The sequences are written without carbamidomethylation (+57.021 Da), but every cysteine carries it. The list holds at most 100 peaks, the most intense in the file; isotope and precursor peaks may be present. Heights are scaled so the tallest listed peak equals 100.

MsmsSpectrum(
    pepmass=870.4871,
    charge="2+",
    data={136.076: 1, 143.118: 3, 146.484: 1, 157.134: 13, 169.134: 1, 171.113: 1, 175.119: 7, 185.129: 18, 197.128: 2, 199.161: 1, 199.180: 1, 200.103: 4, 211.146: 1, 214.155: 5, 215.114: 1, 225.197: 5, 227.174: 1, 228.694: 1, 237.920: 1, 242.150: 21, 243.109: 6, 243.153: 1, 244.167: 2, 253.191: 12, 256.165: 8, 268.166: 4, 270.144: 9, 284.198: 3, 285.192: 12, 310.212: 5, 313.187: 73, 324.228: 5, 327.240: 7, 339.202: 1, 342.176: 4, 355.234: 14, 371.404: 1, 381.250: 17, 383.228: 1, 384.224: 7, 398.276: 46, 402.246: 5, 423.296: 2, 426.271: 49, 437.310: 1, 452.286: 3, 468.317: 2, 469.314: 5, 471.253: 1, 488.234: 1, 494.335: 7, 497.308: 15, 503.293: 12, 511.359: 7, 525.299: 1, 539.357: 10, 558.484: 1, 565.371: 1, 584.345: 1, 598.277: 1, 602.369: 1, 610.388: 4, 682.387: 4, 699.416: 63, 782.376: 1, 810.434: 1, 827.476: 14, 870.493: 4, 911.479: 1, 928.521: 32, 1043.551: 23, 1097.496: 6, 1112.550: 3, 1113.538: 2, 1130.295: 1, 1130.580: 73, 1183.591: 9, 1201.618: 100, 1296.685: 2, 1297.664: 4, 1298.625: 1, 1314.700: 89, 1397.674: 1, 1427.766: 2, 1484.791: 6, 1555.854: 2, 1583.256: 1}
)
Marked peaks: 143.118 -> internal-GI-CO | 157.134 -> a2+ | 169.134 -> internal-PV-CO | 171.113 -> internal-GI | 175.119 -> y1+ | 185.129 -> b2+ | 197.128 -> internal-PV | 199.180 -> internal-II-CO | 227.174 -> internal-II | 242.150 -> internal-LAG | 243.153 -> internal-LAG 13C | 256.165 -> b3+ | 284.198 -> internal-GII | 285.192 -> a4+ | 313.187 -> b4+ | 355.234 -> internal-LAGI | 398.276 -> a5+ | 402.246 -> y3+ | 426.271 -> b5+ | 503.293 -> y4+ | 511.359 -> a6+ | 539.357 -> b6+ | 610.388 -> b7+ | 682.387 -> y6-NH3+ | 699.416 -> y6+ | 827.476 -> y7+ | 928.521 -> y8+ | 1043.551 -> y9+ | 1130.580 -> y10+ | 1201.618 -> y11+ | 1296.685 -> y12-H2O+ | 1297.664 -> y12-NH3+ | 1314.700 -> y12+ | 1555.854 -> y15+
Plausible peptides: {"ALAGIIASDTQPVTNLR": "almost certain"}
Modifications: none; Calculated mass: 1738.9577 Da; Precursor mass error: +1.1 ppm; Bonds covered: 13 of 16; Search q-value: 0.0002; Protein match: Maleylacetoacetate isomerase (BJF96_g5659, A0A2J8C1H7); Location: 110-126; Organism: Verticillium dahliae; Neutral mass: 1738.960 Da; Order taken from the database: A1-L2, P12-V13, N15-L16

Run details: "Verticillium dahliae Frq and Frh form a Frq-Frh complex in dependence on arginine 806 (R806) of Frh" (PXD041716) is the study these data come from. Origin (species): Verticillium dahliae JR2. Experimental condition: strain: JR2; material: mycelium; medium: simulated xylem medium; time: 2 days; extract: GFP pull-down eluate. The peptides come from proteins digested with trypsin. Spectra from Q Exactive HF. Multiply charged fragments may be listed at their singly charged m/z, since the data were charge-deconvoluted.